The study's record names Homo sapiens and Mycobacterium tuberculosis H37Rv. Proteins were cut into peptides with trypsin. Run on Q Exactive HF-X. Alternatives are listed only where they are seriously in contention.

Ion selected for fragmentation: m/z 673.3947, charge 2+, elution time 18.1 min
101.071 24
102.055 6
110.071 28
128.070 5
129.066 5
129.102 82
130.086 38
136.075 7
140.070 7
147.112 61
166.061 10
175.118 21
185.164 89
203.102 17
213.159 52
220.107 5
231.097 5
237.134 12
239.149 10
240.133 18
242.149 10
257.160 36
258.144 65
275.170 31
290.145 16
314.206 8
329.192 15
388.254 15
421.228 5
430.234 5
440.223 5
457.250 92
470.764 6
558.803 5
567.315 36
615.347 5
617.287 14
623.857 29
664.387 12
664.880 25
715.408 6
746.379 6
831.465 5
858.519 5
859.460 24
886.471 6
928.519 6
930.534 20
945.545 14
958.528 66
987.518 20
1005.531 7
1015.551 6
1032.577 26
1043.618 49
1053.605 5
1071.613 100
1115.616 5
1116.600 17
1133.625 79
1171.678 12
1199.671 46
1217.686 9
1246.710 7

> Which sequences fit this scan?
KESSAVLSRIQK
Conf.: secure
Alternatives: -

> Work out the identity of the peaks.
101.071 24 Imm-Q
102.055 6 Imm-E
110.071 28 unknown
128.070 5 unknown
129.066 5 unknown
129.102 82 y1-H2O+
130.086 38 y1-NH3+
136.075 7 unknown
140.070 7 unknown
147.112 61 y1+
166.061 10 unknown
175.118 21 unknown
185.164 89 unknown
203.102 17 unknown
213.159 52 unknown
220.107 5 unknown
231.097 5 unknown
237.134 12 unknown
239.149 10 unknown
240.133 18 b2-H2O+
242.149 10 unknown
257.160 36 y2-H2O+
258.144 65 b2+
275.170 31 y2+
290.145 16 unknown
314.206 8 unknown
329.192 15 unknown
388.254 15 y3+
421.228 5 unknown
430.234 5 unknown
440.223 5 unknown
457.250 92 unknown
470.764 6 b9-H2O++
558.803 5 unknown
567.315 36 unknown
615.347 5 unknown
617.287 14 unknown
623.857 29 unknown
664.387 12 prec-H2O++
664.880 25 prec-NH3++
715.408 6 unknown
746.379 6 unknown
831.465 5 unknown
858.519 5 unknown
859.460 24 unknown
886.471 6 unknown
928.519 6 unknown
930.534 20 a9+
945.545 14 unknown
958.528 66 b9+
987.518 20 unknown
1005.531 7 unknown
1015.551 6 unknown
1032.577 26 unknown
1043.618 49 a10+
1053.605 5 b10-H2O+
1071.613 100 b10+
1115.616 5 unknown
1116.600 17 unknown
1133.625 79 unknown
1171.678 12 a11+
1199.671 46 b11+
1217.686 9 y11+
1246.710 7 unknown

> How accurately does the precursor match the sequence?
+1.7 ppm, based on a calculated m/z of 673.3935.

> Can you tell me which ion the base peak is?
The signal at m/z 1071.613 is annotated b10+: the first 10 residues (KESSAVLSRI), charge 1+.